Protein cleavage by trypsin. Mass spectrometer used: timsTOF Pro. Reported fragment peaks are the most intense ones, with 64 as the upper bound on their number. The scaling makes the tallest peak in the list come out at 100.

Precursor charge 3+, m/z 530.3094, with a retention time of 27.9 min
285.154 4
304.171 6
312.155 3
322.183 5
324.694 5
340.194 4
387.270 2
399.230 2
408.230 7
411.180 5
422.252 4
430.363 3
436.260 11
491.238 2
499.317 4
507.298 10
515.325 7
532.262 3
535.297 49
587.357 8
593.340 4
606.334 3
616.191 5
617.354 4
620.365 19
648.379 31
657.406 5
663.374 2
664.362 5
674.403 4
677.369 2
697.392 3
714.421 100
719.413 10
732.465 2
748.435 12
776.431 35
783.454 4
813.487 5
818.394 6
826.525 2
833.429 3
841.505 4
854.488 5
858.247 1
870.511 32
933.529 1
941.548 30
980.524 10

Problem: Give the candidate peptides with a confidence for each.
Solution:
1. HIAGGVIAGVGAAQVLR (secure)

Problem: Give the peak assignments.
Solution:
y3+ +VLR	387.270
y4+ +Q	515.325
y6+ +AA	657.406
y7+ +G	714.421
y8+ +V	813.487
y9+ +G	870.511
y10+ +A	941.548
b3+ +HIA	322.183
b6+ +GGV	535.297
b7+ +I	648.379
b7++	324.694
b8+ +A	719.413
b9+ +G	776.431
y7-NH3+	697.392
b3-H2O+	304.171
a6+	507.298
AGGV internal	285.154